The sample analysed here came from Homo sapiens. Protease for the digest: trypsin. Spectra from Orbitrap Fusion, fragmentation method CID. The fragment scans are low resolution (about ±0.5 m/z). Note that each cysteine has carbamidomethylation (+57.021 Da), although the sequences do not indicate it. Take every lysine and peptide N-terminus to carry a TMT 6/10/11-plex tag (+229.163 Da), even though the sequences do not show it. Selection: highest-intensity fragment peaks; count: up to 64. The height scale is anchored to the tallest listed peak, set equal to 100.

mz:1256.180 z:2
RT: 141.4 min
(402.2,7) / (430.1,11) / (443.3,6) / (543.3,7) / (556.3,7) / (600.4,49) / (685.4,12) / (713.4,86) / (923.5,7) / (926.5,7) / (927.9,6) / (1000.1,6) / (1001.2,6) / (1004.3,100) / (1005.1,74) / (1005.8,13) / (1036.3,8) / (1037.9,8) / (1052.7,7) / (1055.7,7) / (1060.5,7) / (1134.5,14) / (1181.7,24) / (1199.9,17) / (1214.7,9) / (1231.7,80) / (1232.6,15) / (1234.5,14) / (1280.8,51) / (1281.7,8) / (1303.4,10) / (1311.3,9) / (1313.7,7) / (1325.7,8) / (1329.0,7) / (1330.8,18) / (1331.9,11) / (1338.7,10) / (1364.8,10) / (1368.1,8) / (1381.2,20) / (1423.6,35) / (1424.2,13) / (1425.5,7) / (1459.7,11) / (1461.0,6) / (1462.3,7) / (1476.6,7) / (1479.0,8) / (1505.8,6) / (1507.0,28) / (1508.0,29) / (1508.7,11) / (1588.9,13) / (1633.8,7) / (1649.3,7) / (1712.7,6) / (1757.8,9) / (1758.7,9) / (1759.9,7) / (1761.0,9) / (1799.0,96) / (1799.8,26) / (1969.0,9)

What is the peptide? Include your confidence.
AELGIPLEEVPPEEINYLTR (prob. 0.99)

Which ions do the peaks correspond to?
{"1134.5": "y9", "1231.7": "y10 +P", "1330.8": "y11 +V", "1459.7": "y12 +E", "1588.9": "y13 +E", "1799.0": "y15 +PL", "1969.0": "y17 +GI", "430.1": "b2 +AE", "543.3": "b3 +L", "600.4": "b4 +G", "713.4": "b5 +I", "923.5": "b7 +PL", "1052.7": "b8 +E", "1181.7": "b9 +E", "1280.8": "b10 +V", "1214.7": "y10-NH3", "1313.7": "y11-NH3", "402.2": "a2", "685.4": "a5", "1232.6": "y10+i", "1281.7": "b10+i", "1331.9": "y11+i", "1799.8": "y15+i"}

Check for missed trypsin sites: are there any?
The peptide contains none.

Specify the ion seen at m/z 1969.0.
You are looking at y17 at m/z 1969.0, which corresponds to the last 17 residues (GIPLEEVPPEEINYLTR), charge 1+.